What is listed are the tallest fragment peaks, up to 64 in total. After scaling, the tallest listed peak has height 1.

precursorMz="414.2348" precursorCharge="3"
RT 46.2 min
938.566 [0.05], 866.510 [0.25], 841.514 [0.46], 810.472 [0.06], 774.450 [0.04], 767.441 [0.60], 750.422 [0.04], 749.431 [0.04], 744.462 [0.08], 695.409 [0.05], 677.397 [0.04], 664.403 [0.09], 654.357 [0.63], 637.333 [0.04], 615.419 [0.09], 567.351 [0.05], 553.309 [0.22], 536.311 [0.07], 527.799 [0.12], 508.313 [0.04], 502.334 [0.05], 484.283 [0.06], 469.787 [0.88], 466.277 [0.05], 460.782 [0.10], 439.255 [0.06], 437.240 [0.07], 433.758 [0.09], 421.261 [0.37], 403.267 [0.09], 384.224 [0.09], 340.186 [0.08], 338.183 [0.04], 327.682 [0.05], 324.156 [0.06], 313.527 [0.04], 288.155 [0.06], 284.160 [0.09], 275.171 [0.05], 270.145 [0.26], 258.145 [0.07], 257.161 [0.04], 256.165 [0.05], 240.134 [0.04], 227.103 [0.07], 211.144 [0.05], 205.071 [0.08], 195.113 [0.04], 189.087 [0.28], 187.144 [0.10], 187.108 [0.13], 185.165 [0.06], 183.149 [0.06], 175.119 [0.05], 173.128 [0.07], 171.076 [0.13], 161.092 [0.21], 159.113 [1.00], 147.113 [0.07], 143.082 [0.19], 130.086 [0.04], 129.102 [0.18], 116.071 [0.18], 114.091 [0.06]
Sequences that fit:
#1 SVSTVLTSKYR - 0.99
Elemental formula: C54H93N15O18
Precursor error: +0.2 ppm
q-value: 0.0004
Species: Homo sapiens
Order not fixed by the main ion series: S1-V2
Marked peaks:
- 159.113: a2
- 175.119: y1
- 187.108: b2
- 270.145: int(VST-H2O)
- 288.155: int(VST)
- 327.682: y5++
- 338.183: y2
- 384.224: y6++
- 433.758: y7++
- 466.277: y3
- 484.283: y8++
- 527.799: y9++
- 553.309: y4
- 637.333: y5-NH3
- 654.357: y5
- 749.431: y6-H2O
- 750.422: y6-NH3
- 767.441: y6
- 866.510: y7
Likely co-fragmented peptide: STIPPELVKQK (3+, m/z 413.92): y1 147.113, b2 189.087, y2 275.171, y3 403.267, y4 502.334, y5 615.419, y6 744.462, y7 841.514, y8 938.566

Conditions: The sample is from Homo sapiens. Conditions of this sample: extract: HLA-I bound peptides (immunoprecipitation). A protease was not used on the sample before the peptides were measured. The spectra come from Orbitrap Fusion Lumos, and fragmentation was by HCD.